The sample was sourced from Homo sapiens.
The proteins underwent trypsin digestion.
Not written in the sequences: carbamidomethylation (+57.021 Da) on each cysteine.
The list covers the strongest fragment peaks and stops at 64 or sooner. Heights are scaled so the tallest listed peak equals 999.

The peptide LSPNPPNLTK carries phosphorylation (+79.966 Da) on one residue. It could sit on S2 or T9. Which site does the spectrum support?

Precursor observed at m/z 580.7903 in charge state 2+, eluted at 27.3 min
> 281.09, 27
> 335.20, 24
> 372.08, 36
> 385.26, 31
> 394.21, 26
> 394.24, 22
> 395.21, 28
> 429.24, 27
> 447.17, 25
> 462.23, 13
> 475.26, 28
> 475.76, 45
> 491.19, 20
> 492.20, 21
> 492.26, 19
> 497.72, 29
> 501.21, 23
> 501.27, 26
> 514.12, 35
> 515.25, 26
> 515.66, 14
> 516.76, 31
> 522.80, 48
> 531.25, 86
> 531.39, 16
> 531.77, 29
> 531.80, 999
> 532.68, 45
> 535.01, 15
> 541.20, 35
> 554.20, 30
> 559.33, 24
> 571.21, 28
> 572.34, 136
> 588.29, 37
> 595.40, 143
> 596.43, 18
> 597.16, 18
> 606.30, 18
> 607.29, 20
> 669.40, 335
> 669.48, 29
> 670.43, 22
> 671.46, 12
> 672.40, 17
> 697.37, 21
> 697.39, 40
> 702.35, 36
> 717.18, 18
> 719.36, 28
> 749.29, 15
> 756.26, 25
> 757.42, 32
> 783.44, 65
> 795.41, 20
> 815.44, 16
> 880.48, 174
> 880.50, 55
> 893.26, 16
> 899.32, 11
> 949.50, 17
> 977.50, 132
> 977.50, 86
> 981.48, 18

The assignment to S2 agrees with y(5) at 572.34, y(6) at 669.40 and y(7) at 783.44, while the assignment to T9 does not. It is on S2, making the peptide LS[+79.9663]PNPPNLTK.

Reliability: 99%
Assignments: 281.09 b(2), 335.20 y(6)++, 394.21 b(4)-H3PO4, 475.26 y(9)-H3PO4++, 492.20 b(4), 515.25 y(9)-H2O++, 531.80 prec-H3PO4++, 572.34 y(5), 669.40 y(6), 702.35 b(7)-H3PO4, 783.44 y(7), 815.44 b(8)-H3PO4, 880.50 y(8), 949.50 y(9)-H3PO4